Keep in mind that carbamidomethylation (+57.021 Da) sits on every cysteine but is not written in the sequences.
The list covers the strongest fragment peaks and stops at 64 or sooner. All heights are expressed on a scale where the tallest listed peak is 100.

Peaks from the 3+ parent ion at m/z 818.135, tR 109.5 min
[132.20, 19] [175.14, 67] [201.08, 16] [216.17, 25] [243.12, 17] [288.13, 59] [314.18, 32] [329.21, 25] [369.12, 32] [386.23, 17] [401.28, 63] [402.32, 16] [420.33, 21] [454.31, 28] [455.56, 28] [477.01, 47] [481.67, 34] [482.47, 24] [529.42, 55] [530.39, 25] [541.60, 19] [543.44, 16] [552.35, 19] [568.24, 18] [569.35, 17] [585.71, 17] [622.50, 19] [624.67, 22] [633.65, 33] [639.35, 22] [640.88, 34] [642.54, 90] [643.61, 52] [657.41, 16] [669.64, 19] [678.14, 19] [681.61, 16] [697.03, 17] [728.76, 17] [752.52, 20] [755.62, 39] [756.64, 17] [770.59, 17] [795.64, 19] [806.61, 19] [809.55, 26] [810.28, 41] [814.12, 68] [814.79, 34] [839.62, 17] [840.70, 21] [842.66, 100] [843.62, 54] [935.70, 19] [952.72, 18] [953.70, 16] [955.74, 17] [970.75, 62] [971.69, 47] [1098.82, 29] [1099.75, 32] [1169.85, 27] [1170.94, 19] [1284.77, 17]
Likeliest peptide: QSLGISALSLANQAQQSILQLLR (0.99)
Mods: none; Elemental formula: C106H186N32O34; Calculated mass: 2451.3809 Da; Intensity explained: 54%; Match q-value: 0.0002; Order not fixed by the main ion series: Q1-S2, I5-A7, S9-Q13
Marked peaks:
y1: 175.14
b2: 216.17
y2: 288.13
b3: 329.21
b4: 386.23
y3: 401.28
y3 M+1: 402.32
y4: 529.42
y4 M+1: 530.39
y10++: 585.71
b13-H2O++: 633.65
b7-H2O: 639.35
y5: 642.54
b7: 657.41
b14++: 678.14
b8-H2O: 752.52
y6: 755.62
y6 M+1: 756.64
b8: 770.59
b9-H2O: 839.62
b17-H2O++: 840.70
y7: 842.66
y7 M+1: 843.62
y8-H2O or b10-H2O: 952.72
y8: 970.75
y8 M+1: 971.69
y9: 1098.82
y10: 1169.85
y10 M+1: 1170.94

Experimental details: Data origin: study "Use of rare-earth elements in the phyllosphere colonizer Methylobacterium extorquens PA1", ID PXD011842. The specimen is from Methylorubrum extorquens PA1. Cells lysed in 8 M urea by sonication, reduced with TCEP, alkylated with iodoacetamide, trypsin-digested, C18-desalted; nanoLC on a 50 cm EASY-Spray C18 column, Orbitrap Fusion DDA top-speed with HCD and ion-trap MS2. Sample details: strain: PA1; material: bacterial cells. Proteins were digested with trypsin. Fragmentation was carried out by HCD, with Orbitrap Fusion as the instrument. Low-resolution MS/MS; allow 0.5 m/z on fragment masses.